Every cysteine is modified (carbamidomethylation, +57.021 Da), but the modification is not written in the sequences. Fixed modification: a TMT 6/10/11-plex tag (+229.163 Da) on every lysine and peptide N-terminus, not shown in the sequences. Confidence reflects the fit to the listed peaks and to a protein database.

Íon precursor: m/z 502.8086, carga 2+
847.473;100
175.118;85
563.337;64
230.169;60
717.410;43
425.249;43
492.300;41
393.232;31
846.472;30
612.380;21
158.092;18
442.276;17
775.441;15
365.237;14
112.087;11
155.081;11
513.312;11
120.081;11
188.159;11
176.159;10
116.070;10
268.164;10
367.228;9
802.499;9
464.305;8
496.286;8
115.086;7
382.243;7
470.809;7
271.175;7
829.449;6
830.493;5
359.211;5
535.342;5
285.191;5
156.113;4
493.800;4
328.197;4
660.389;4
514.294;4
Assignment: YVAPGLR
Estimated confidence: almost certain
Elemental formula: C44[13C]4H78N11[15N]O11; Precursor error: +0.9 ppm; Explained intensity: 69%; From protein: Eukaryotic translation initiation factor 3 subunit G (v1g171563, A7SKE9); Organism: Nematostella vectensis; Measured neutral mass: 1003.603 Da
Annotated peaks:
| m/z | ion |
|---|---|
| 112.087 | Imm-R-NH3 |
| 155.081 | PG internal |
| 158.092 | y(1)-NH3 |
| 175.118 | y(1) |
| 230.169 | cleaved tag |
| 268.164 | VAP internal |
| 271.175 | y(2)-NH3 |
| 328.197 | y(3)-NH3 |
| 365.237 | a(1) |
| 393.232 | b(1) |
| 425.249 | y(4)-NH3 |
| 442.276 | y(4) |
| 464.305 | a(2) |
| 492.300 | b(2) |
| 493.800 | precursor-H2O++ |
| 496.286 | y(5)-NH3 |
| 513.312 | y(5) |
| 535.342 | a(3) |
| 563.337 | b(3) |
| 612.380 | y(6) |
| 660.389 | b(4) |
| 717.410 | b(5) |
| 802.499 | a(6) |
| 830.493 | b(6) |

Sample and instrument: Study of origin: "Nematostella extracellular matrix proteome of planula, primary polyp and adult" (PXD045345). Sample origin: Nematostella vectensis. Sample conditions: material: decellularized mesoglea (extracellular matrix). The protease used was trypsin. Data acquired on Q Exactive.